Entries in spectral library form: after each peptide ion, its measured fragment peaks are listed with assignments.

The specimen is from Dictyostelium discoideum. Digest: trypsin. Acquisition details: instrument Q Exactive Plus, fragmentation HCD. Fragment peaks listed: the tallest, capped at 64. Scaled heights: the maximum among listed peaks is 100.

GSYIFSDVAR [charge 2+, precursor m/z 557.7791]
970.488;3 [y8]
903.479;2
900.512;2
807.437;28 [y7]
735.368;5
695.468;2
694.352;92 [y6]
677.319;2 [y6-NH3]
676.339;2 [y6-H2O]
568.281;2 [b5]
550.270;2 [b5-H2O]
548.775;6 [precursor-H2O++]
547.284;34 [y5]
542.917;2
540.281;2 [a5]
500.772;4
485.755;5 [y8++]
460.253;6 [y4]
421.209;18 [b4]
404.225;2 [y7++]
393.213;8 [a4]
380.983;4
375.204;2
350.135;6 [internal FSD]
345.224;18 [y3]
332.125;4 [internal FSD-H2O]
308.124;22 [b3]
290.114;36 [b3-H2O]
277.156;4 [internal YI]
263.139;2
262.118;2
249.160;13 [internal YI-CO]
246.180;3
246.157;5 [y2]
243.134;5
233.165;2
229.130;4 [y2-NH3]
227.176;2
223.108;2
215.140;7
213.160;7
212.041;2
210.026;2
201.124;4
199.180;7
187.109;2
185.165;8
183.149;4
178.053;11
175.120;17 [y1]
173.129;4
171.149;2
171.113;4 [internal VA]
159.077;2
158.092;5 [y1-NH3]
157.133;4
147.113;9
143.118;2 [internal VA-CO]
136.087;2
136.076;100 [Imm-Y]
136.065;2
131.086;2
130.086;5
129.103;13
Confidence: 99%

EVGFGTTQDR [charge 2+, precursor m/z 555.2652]
963.495;7
962.505;16
934.514;8
908.459;24
881.411;93 [y8]
860.457;20
833.452;33
824.397;8 [y7]
805.462;18
745.402;7
720.369;48
692.381;17
677.321;100 [y6]
676.347;6
659.320;18 [y6-H2O]
649.333;8
620.308;20 [y5]
561.333;6
548.283;35
546.250;48 [precursor-H2O++]
545.268;49
540.592;7
537.250;45
531.739;17
530.732;8
528.244;6
524.232;15
519.252;29 [y4]
509.726;8
491.184;14
489.284;6
441.213;15 [y8++]
431.177;7
415.198;9 [b4-H2O]
387.205;21
330.162;6 [y6-H2O++]
294.183;7
290.149;6 [y2]
276.155;14
262.151;6
258.145;33 [a3]
253.167;14
249.088;18
240.135;19
236.042;8
232.060;8
229.119;23 [b2]
228.135;6
211.107;38 [b2-H2O]
210.027;6
205.098;6 [internal GF]
201.123;84 [a2]
200.140;7
200.103;20
183.113;45
183.076;17
178.053;8
177.103;29 [internal GF-CO]
175.119;65 [y1]
158.093;16 [y1-NH3]
147.113;43
136.076;24
130.087;43
129.102;64
Confidence: 99%